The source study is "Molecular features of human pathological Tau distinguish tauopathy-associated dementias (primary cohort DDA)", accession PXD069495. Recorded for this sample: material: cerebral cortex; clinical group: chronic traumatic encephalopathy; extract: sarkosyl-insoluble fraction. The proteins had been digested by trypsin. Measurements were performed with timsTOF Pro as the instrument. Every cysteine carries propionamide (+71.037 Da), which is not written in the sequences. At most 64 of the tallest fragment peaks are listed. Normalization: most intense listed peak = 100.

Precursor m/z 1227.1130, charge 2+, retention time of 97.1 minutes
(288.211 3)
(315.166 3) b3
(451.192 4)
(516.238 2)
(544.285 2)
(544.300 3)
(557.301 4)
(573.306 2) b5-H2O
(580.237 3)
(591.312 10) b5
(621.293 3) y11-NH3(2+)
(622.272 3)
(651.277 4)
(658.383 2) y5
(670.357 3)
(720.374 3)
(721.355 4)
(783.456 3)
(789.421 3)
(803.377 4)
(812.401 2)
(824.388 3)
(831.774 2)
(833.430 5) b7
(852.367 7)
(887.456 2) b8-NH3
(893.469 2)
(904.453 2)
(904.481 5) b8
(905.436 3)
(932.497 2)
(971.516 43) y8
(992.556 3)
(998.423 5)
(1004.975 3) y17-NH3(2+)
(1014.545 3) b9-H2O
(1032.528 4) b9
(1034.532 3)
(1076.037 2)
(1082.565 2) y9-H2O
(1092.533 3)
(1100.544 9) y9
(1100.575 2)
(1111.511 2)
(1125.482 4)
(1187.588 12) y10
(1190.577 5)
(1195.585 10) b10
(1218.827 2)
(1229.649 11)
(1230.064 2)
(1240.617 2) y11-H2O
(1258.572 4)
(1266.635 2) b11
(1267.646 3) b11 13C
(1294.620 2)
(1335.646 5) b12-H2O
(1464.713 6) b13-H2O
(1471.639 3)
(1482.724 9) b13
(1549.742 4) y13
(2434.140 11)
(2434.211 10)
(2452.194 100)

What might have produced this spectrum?
TNVLYELAQYASEPSEQELLR
Match confidence: confident, 99%